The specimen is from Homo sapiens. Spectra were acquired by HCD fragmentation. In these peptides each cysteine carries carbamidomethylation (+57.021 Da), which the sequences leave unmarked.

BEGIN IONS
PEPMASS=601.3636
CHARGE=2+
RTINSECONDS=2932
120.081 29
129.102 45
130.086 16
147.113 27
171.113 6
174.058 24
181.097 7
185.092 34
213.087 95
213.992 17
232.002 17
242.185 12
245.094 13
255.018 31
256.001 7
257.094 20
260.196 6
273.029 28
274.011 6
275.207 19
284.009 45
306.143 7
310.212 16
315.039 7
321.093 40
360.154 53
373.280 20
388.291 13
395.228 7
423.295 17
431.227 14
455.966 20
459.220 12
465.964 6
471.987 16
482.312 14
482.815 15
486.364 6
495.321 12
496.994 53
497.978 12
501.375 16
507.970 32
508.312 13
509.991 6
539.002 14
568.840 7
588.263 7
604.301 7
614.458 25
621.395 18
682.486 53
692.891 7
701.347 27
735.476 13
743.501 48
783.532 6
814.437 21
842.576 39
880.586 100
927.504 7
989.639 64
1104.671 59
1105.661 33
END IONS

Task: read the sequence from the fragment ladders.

The precursor appears at m/z 601.3636 with charge 2+; its neutral mass is 1200.713 Da.

y-ion series, C-terminus onward, starting at 19.018 (water plus a proton):
y1 147.113: +128.095 = K
y2 275.207: +128.094 = K
y3 388.291: +113.084 = L/I
y4 501.375: +113.084 = L/I
y5 614.458: +113.083 = L/I
y6 743.501: +129.043 = E
y7 842.576: +99.075 = V
y8 989.639: +147.063 = F
y9 1104.671: +115.032 = D
Last y -> MH+ (whole peptide): 97.05 = P

b-ion series, N-terminus onward, starting at 1.007 (a proton):
b2 213.087: +212.080 = a gap that fits D + P (order open)
b3 360.154: +147.067 = F
b4 459.220: +99.066 = V
b5 588.263: +129.043 = E
b6 701.347: +113.084 = L/I
b7 814.437: +113.090 = L/I
Taking water and the last b ion from MH+ leaves 369.27 = an unresolved gap

The matching peptide is PDFVELLLKK; 1200.712 Da is its calculated mass. Note that the steps do not separate L from I.

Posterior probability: 99%
Annotation: b2 = 213.087, y8 = 989.639, y9 = 1104.671, b3 = 360.154, y6 = 743.501, y1-H2O = 129.102, y7 = 842.576, a2 = 185.092, Imm-F = 120.081, y1 = 147.113, b6 = 701.347, y5 = 614.458, b7 = 814.437, y2 = 275.207, y1-NH3 = 130.086, y4 = 501.375, a4 = 431.227, y3 = 388.291, LK internal = 242.185, y8²⁺ = 495.321, b4 = 459.220, b5 = 588.263